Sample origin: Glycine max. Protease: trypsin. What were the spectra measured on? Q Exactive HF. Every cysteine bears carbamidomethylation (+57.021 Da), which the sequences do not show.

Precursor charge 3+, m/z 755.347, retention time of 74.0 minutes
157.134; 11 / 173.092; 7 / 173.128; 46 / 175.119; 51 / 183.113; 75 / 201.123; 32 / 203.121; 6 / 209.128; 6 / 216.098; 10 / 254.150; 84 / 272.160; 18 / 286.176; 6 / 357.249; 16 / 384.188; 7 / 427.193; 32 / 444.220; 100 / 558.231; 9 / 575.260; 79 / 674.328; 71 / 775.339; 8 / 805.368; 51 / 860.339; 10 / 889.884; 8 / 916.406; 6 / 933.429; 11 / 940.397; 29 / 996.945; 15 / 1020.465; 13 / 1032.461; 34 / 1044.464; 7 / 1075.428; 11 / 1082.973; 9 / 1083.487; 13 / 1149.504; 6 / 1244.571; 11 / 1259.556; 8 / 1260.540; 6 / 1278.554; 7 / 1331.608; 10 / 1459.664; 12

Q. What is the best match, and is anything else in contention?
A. VTAITNDRDEESQMVMPGDR - 0.99

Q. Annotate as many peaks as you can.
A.
175.119  y1
444.220  y4
575.260  y5
674.328  y6
805.368  y7
933.429  y8
1020.465  y9
1149.504  y10
1278.554  y11
775.339  y13^2
940.397  y16^2
996.945  y17^2
1032.461  y18^2
1082.973  y19^2
201.123  b2
272.160  b3
1244.571  b11
1331.608  b12
1459.664  b13
427.193  y4-NH3
558.231  y5-NH3
916.406  y8-NH3
1260.540  y11-H2O
183.113  b2-H2O
254.150  b3-H2O
173.128  a2
173.092  internal TA
216.098  internal TN
286.176  internal TAI

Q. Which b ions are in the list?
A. b2, b3, b11, b12 and b13.

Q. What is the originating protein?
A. Elongation factor Tu (LOC100805960, I1JXC1), residues 423 to 442; the same sequence is also encoded elsewhere (other genes: 2).

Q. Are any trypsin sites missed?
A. 1: after R8.